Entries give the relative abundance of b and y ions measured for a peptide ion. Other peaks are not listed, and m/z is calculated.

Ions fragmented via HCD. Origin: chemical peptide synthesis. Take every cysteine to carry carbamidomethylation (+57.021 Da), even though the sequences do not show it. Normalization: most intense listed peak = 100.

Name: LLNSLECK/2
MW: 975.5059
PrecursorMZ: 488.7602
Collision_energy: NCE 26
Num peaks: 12
147.113 2 y1
227.175 24 b2
307.143 11 y2
341.218 3 b3
375.676 2 y6(2+)
428.250 2 b4
432.218 2 y7(2+)
436.186 7 y3
549.270 7 y4
636.302 18 y5
750.345 100 y6
863.429 19 y7

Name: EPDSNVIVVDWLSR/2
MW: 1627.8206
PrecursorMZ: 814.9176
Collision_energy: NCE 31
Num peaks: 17
175.119 3 y1
227.103 1 b2
262.151 7 y2
375.235 5 y3
543.205 3 b5
561.314 32 y4
642.273 5 b6
676.341 26 y5
750.396 2 y13(2+)
755.357 2 b7
775.410 40 y6
874.478 83 y7
987.562 100 y8
1086.631 26 y9
1200.674 11 y10
1287.706 5 y11
1402.733 5 y12

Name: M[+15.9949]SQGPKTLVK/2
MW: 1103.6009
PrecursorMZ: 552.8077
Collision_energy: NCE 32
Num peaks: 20
147.113 100 y1
235.075 19 b2
246.181 38 y2
359.265 9 y3
363.133 19 b3
371.745 2 y7(2+)
373.679 11 b7(2+)
420.155 9 b4
430.221 9 b8(2+)
435.774 11 y8(2+)
460.313 13 y4
479.290 21 y9(2+)
645.302 4 b6
685.461 21 y6
742.482 70 y7
746.350 13 b7
859.434 40 b8
870.541 13 y8
957.573 19 y9
958.503 30 b9

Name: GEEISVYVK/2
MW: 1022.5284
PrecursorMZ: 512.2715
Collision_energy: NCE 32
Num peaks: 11
147.113 21 y1
187.071 100 b2
246.181 24 y2
298.176 2 y5(2+)
316.114 34 b3
354.718 2 y6(2+)
409.245 48 y3
508.313 15 y4
595.345 81 y5
708.429 40 y6
837.472 47 y7

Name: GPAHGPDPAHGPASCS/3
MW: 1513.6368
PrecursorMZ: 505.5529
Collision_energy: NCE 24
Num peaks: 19
106.050 30 y1
155.081 1 b2
266.081 18 y2
316.643 5 b7(2+)
353.113 4 y3
363.178 6 b4
420.199 4 b5
442.190 3 y9(2+)
469.217 92 b10(2+)
497.728 5 b11(2+)
546.255 2 b12(2+)
581.773 56 b13(2+)
625.289 100 b14(2+)
632.279 21 b7
705.304 74 b15(2+)
800.369 3 b9
883.373 2 y9
937.427 4 b10
994.449 1 b11

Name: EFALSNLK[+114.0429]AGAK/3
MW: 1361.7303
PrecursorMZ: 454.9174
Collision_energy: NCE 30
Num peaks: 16
147.113 22 y1
218.150 10 y2
275.171 31 y3
277.118 9 b2
294.677 6 y5(2+)
346.208 100 y4
348.155 8 b3
351.219 12 y6(2+)
408.240 8 y7(2+)
451.756 40 y8(2+)
508.298 18 y9(2+)
543.817 8 y10(2+)
588.346 70 y5
701.430 38 y6
815.473 22 y7
902.505 60 y8

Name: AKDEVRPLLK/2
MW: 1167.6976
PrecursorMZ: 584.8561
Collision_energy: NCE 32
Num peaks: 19
147.113 27 y1
200.139 26 b2
260.197 10 y2
315.166 11 b3
427.777 2 y7(2+)
444.209 4 b4
455.261 6 b8(2+)
470.334 10 y4
485.290 9 y8(2+)
511.803 11 b9(2+)
543.277 2 b5
549.338 30 y9(2+)
626.435 13 y5
699.378 12 b6
725.503 21 y6
854.546 24 y7
909.515 12 b8
969.573 100 y8
1022.599 22 b9